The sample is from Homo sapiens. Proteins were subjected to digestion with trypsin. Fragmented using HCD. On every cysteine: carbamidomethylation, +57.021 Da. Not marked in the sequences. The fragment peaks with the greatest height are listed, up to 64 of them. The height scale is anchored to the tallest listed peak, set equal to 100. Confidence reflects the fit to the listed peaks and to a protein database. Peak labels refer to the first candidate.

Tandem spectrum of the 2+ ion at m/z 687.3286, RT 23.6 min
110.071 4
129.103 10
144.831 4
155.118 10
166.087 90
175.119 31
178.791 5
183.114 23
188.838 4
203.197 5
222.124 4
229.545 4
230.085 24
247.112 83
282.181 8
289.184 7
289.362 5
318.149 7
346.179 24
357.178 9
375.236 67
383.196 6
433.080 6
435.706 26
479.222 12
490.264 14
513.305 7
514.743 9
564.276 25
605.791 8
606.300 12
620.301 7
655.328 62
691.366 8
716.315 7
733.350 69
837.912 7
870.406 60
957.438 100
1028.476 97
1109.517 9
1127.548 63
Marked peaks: 957.438 (y8), 1028.476 (y9), 247.112 (b2), 733.350 (y6), 375.236 (y3), 1127.548 (y10), 655.328 (precursor-CH4SO++), 870.406 (y7), 175.119 (y1), 435.706 (y7++), 564.276 (y10++), 346.179 (b3), 183.114 (b2-CH4SO), 490.264 (y4), 479.222 (y8++), 514.743 (y9++), 282.181 (b3-CH4SO), 716.315 (y6-NH3), 318.149 (int. M[Oxidation]VA), 110.071 (imm. H)
What it could be:
1. VM[Oxidation]VASHNEDTVR: secure
Elemental formula: C55H92N18O21S
Calculated mass: 1372.6405 Da
Intensity explained: 76%
Taxon: Homo sapiens
Measured neutral mass: 1372.643 Da
Order taken from the database: V1-M2, N7-E8, T10-V11